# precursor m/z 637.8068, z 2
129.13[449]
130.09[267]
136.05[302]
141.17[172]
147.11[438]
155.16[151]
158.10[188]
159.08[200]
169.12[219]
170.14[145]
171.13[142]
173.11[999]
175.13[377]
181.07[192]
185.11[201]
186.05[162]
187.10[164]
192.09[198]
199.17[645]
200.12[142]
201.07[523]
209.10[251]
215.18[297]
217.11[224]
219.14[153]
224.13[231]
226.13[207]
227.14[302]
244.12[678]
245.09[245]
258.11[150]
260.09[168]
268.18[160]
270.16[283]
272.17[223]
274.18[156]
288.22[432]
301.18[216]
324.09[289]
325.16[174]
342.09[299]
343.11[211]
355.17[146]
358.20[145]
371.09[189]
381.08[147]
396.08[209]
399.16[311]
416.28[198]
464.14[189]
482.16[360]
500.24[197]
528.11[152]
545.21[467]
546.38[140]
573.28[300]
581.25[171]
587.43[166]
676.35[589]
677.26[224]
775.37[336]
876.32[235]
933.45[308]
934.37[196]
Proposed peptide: C[Carbamidomethyl]T[Phospho]GTVFQLLR - secure, 99%
Modified residues: carbamidomethylation on C1 and phosphorylation on T2
Calculated monoisotopic mass: 1273.5890 Da
Error: +7.9 ppm
Backbone bonds with an ion: 6 of 9
Ions assigned: 158.10 (y1-NH3) | 175.13 (y1) | 244.12 (b2-H3PO4) | 270.16 (y2-H2O) | 288.22 (y2) | 301.18 (b3-H3PO4) | 324.09 (b2-H2O) | 342.09 (b2) | 371.09 (a3) | 381.08 (b3-H2O) | 399.16 (b3) | 482.16 (b4-H2O) | 500.24 (b4) | 581.25 (b5-H2O) | 676.35 (y5) | 677.26 (y5 M+1) | 775.37 (y6) | 876.32 (y7) | 933.45 (y8) | 934.37 (y8 M+1)

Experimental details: The sample was taken from Mus musculus. MS/MS acquired on Orbitrap Fusion Lumos. Fragment m/z values are accurate only to about 0.5.